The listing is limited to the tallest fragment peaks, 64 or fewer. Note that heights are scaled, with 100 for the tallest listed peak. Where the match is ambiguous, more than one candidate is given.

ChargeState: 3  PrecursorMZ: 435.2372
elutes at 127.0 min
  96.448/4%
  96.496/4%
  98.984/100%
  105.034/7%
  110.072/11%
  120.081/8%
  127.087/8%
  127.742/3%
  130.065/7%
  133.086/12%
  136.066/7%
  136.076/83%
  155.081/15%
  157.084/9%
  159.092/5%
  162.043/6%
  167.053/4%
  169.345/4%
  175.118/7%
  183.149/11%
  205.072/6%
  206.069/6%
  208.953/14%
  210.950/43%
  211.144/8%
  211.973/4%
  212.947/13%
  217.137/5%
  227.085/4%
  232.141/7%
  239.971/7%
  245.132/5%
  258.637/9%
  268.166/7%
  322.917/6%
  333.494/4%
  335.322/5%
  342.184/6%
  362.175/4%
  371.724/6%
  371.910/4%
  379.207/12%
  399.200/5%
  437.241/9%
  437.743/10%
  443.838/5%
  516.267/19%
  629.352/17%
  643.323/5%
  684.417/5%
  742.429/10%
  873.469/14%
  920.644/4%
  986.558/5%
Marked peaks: y1 (175.118), y2 (232.141), y3 (379.207), y4 (516.267), y4++ (258.637), y5 (629.352), y6 (742.429), y6++ (371.724), y7 (873.469), y7++ (437.241), y8 (986.558), internal GPL (268.166), internal PLM (342.184), imm H (110.072), imm F (120.081), imm Y (136.076)
Rank 1: YGPLMLLHFGR
Confidence in the match: 99%
Alternative assignments: nothing close
Modifications: none | Formula: C62H94N16O13S | Calculated monoisotopic mass: 1302.6907 Da | Share of listed intensity explained: 38% | Backbone bonds with an ion: 8 of 10 | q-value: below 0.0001 | Precursor neutral mass: 1302.690 Da | Order not shown by the fragments: Y1-P3

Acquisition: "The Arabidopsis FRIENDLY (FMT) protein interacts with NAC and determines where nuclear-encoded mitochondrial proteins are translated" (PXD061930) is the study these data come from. Origin (species): Arabidopsis thaliana. Sample conditions: material: seedlings; time: 8 days growth, 6 h biotin labelling; medium: liquid medium; extract: streptavidin-purified biotinylated proteins, on-bead trypsin digest. Digestion: trypsin. MS used: Q Exactive Plus.